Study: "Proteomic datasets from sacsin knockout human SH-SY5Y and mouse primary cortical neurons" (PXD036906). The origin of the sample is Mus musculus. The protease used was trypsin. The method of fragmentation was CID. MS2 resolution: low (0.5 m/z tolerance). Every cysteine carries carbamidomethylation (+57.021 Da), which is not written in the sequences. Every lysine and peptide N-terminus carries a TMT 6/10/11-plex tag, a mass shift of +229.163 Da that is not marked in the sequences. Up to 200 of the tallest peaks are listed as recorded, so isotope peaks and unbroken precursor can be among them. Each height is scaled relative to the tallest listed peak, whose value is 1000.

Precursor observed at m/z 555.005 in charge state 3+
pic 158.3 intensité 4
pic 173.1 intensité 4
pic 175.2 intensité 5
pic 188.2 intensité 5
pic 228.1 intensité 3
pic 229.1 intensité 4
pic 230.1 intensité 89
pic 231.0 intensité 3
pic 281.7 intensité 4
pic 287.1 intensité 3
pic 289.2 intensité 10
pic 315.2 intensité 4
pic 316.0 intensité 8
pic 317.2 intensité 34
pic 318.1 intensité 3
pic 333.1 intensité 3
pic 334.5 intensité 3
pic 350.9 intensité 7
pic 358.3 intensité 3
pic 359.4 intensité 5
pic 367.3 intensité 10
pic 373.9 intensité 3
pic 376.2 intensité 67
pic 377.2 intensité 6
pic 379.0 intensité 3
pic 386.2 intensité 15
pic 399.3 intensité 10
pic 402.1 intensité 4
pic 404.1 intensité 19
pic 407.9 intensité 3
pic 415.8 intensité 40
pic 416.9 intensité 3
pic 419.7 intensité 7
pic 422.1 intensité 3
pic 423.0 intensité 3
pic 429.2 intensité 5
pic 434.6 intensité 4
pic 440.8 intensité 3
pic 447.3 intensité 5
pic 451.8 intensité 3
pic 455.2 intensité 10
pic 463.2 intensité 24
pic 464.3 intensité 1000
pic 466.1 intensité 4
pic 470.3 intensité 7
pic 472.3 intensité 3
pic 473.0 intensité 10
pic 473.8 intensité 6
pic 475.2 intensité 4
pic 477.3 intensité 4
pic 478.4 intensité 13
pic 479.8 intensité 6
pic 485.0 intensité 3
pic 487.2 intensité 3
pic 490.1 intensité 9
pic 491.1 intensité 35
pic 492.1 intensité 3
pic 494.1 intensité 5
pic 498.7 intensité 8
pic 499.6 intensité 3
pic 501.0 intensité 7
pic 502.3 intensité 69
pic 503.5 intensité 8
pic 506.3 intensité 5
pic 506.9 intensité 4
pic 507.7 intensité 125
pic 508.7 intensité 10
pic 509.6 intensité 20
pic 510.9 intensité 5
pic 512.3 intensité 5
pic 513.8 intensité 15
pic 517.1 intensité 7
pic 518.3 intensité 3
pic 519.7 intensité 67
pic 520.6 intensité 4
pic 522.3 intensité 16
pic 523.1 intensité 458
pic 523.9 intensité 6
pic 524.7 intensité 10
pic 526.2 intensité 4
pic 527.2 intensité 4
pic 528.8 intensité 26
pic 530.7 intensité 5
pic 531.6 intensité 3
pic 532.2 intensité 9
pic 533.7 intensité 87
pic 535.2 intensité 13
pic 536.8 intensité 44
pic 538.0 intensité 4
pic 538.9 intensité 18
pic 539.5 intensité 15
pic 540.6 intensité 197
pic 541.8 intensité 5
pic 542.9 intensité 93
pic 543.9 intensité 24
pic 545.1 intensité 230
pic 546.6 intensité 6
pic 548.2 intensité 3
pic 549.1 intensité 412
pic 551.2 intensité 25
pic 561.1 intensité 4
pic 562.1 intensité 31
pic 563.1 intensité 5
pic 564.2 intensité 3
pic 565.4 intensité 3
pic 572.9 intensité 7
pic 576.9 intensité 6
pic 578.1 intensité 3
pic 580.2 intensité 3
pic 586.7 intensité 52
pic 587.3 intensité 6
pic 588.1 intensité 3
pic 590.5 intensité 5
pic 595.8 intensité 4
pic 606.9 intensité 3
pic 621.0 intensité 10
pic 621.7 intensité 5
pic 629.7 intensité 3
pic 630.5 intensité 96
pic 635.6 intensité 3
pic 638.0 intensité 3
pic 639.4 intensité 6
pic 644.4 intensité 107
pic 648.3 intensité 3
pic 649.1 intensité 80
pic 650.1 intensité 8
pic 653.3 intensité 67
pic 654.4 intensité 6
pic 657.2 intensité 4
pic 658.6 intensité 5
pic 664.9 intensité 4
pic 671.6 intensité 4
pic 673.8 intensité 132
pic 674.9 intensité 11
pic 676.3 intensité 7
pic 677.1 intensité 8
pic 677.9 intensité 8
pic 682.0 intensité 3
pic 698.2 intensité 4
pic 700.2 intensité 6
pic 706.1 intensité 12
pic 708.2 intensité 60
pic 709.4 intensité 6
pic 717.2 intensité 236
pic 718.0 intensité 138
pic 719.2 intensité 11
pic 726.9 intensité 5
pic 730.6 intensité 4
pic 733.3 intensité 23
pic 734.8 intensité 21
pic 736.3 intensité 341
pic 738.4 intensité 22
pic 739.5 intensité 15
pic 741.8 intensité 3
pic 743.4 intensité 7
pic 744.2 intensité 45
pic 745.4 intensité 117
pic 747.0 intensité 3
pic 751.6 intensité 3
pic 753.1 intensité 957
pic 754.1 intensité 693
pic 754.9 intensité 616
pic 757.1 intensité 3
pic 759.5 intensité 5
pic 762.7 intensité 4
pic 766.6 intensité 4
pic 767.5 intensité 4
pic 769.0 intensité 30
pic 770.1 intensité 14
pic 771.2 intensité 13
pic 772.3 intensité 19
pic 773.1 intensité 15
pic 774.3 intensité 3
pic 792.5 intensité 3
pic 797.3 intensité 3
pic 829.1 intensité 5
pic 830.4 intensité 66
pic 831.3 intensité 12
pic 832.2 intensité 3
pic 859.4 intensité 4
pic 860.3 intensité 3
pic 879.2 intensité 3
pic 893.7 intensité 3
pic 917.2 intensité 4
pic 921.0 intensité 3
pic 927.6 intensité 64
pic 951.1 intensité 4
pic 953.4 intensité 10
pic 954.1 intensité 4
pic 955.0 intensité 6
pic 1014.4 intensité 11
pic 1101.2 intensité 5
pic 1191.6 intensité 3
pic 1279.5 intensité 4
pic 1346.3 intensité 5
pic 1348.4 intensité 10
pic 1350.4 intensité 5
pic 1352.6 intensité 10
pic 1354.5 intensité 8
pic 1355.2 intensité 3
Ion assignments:
mz,ion
733.3,y(2)
830.4,y(3)
415.8,y(3) 2+
927.6,y(4)
464.3,y(4) 2+
507.7,y(5) 2+
551.2,y(6) 2+
586.7,y(7) 2+
630.5,y(8) 2+
673.8,y(9) 2+
317.2,b(1)
491.1,b(3)
562.1,b(4)
649.1,b(5)
736.3,b(6)
644.4,b(9) 2+
545.1,b(4)-NH3
463.2,a(3)
549.1,parent-H2O 3+
492.1,b(3) isotope
563.1,b(4) isotope
650.1,b(5) isotope
831.3,y(3) isotope
Candidate peptides: {"SSSASSPPKK": 0.99}
Monoisotopic mass: 1661.9921 Da
Share of listed intensity explained: 36%
Protein: Methyl-CpG-binding protein 2 (Mecp2, Q9Z2D6)
Organism: Mus musculus
Observed mass: 1661.993 Da
Order taken from the database: none